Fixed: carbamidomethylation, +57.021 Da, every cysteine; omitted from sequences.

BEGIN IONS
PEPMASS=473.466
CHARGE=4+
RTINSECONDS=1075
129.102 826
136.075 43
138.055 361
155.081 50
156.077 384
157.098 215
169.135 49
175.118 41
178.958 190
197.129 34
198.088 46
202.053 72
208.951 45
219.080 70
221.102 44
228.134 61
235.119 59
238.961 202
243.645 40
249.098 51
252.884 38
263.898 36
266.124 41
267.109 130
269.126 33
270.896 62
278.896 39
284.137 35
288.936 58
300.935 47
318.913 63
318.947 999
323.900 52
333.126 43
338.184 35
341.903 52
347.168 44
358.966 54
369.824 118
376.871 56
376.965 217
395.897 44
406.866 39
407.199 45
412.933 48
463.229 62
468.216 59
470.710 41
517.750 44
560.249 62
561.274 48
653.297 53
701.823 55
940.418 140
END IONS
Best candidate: GVAM[Oxidation]NPVEHPHGGGNHQH
Confidence in the match: 0.90
Other possibilities: none
Chemical formula: C78H115N29O25S
Intensity explained: 37%
Neutral mass: 1889.835 Da
Stretches of unproven order: G1-V2, M4-N5, V7-H9, P10-H16
Peak assignments: {"129.10": "a2", "156.08": "y1", "157.10": "b2", "228.13": "b3", "266.12": "y2-18", "267.11": "y2-17", "284.14": "y2", "333.13": "internal-AM[Oxidation]N", "463.23": "internal-PVEH", "468.22": "y13^3", "470.71": "y9^2", "653.30": "y12^2", "701.82": "y13^2", "940.42": "y9"}

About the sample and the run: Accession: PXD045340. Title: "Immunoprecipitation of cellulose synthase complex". Species: Arabidopsis thaliana. Experimental condition: material: seedlings; genotype: expressing LTi6b-GFP; treatment: control bait LTi6b-GFP; time: 10 days old; extract: GFP-Trap immunoprecipitation, on-bead trypsin digest. The digesting enzyme was trypsin. The spectra come from Q Exactive, and fragmentation was by HCD.